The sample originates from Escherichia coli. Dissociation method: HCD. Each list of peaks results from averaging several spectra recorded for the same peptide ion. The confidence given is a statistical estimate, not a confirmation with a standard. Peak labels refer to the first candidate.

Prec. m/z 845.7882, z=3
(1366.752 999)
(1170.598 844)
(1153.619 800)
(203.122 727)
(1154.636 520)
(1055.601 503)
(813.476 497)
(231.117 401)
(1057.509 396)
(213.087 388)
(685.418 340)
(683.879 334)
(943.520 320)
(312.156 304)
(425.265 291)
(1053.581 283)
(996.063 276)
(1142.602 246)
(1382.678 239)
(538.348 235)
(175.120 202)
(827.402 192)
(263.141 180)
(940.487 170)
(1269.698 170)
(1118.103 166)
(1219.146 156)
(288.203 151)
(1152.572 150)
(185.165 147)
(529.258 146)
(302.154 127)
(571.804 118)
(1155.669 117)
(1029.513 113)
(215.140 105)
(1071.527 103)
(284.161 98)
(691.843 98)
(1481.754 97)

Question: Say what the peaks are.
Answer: 175.12 y1 +R | 288.20 y2 +L | 425.27 y3 +H | 538.35 y4 +I | 685.42 y5 +F | 813.48 y6 +Q | 1055.60 y8 +LE | 1269.70 y10 +DV | 1366.75 y11 +P | 683.88 y11^2 | 996.06 y17^2 | 231.12 b2 +VM | 302.15 b3 +A | 203.12 a2 | 213.09 int PD | 312.16 int PDV

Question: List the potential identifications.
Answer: VMAENGRLNALPDVLEQFIHLR [99%]

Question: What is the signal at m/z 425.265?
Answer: The ion y3 accounts for m/z 425.265: the last 3 residues (HLR), charge 1+.

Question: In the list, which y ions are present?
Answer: y1, y2, y3, y4, y5, y6, y8, y10, y11 and y17.